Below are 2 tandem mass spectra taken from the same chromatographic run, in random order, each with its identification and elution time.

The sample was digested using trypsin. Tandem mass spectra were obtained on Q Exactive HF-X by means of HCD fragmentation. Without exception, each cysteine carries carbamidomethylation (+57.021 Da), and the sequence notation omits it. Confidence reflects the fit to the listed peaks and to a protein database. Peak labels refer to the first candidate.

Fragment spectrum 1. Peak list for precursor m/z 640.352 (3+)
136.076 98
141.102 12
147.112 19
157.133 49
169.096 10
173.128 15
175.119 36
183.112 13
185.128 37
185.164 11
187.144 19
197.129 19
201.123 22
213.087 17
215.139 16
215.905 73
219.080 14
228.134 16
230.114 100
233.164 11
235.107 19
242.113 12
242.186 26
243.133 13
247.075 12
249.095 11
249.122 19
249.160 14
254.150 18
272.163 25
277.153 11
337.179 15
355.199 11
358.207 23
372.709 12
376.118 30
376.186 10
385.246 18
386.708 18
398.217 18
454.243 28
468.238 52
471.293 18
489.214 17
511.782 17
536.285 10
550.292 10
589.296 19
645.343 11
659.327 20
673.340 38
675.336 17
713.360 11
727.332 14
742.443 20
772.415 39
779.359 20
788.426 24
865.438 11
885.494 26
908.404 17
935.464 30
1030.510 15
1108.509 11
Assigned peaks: 230.11 [y2 +PN]; 358.21 [y3 +K]; 471.29 [y4 +L]; 742.44 [y7 +GTL]; 185.13 [b2 +AL]; 536.29 [b5 +VDH]; 673.34 [b6 +H]; 337.18 [b6++]; 772.42 [b7 +V]; 386.71 [b7++]; 935.46 [b8 +Y]; 468.24 [b8++]; 589.30 [b10++ +LE]; 213.09 [y2-NH3]; 659.33 [b12-H2O++]; 885.49 [b16-NH3++]; 157.13 [a2]; 645.34 [a6]; 187.14 [internal TL-CO]; 197.13 [internal TL-H2O]; 215.14 [internal TL]; 242.19 [internal LK]; 243.13 [internal LE]; 249.16 [internal YL-CO]; 277.15 [internal YL]; 385.25 [internal GTLL]; 136.08 [Y immonium]
ID: ALVDHHVYLEGTLLKPN
Chance of being right: 0.99
Eluted at 62.9 min

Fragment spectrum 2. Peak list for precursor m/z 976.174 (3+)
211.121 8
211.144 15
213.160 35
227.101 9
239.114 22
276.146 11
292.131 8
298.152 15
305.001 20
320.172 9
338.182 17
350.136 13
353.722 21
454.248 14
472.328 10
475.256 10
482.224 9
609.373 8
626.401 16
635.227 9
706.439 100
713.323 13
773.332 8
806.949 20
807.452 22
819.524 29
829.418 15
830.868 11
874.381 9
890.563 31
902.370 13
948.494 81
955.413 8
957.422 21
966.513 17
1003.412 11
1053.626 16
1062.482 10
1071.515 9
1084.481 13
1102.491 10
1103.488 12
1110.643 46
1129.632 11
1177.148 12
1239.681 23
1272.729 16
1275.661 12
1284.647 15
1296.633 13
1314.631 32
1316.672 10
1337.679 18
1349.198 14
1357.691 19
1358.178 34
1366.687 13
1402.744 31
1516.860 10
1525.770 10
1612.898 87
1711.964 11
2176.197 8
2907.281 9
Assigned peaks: 472.33 [y4]; 609.37 [y5 +H]; 706.44 [y6 +P]; 353.72 [y6++]; 819.52 [y7 +L]; 890.56 [y8 +A]; 1053.63 [y9 +Y]; 1110.64 [y10 +G]; 1239.68 [y11 +E]; 1402.74 [y12 +Y]; 1612.90 [y14 +PI]; 806.95 [y14++]; 1711.96 [y15 +V]; 1357.69 [y25++]; 213.16 [b2 +IV]; 475.26 [b4 +FD]; 1314.63 [b13]; 966.51 [y17-H2O++]; 2176.20 [y20-NH3]; 1296.63 [b13-H2O]; 211.12 [internal HT-CO]; 211.14 [internal PI]; 239.11 [internal HT]; 292.13 [internal GYA]; 320.17 [internal HTV-H2O]; 338.18 [internal HTV]; 350.14 [internal FDS]; 807.45 [y14++ iso1]
ID: IVFDSGDGVSHTVPIYEGYALPHAILR
Chance of being right: 0.99
Eluted at 84.8 min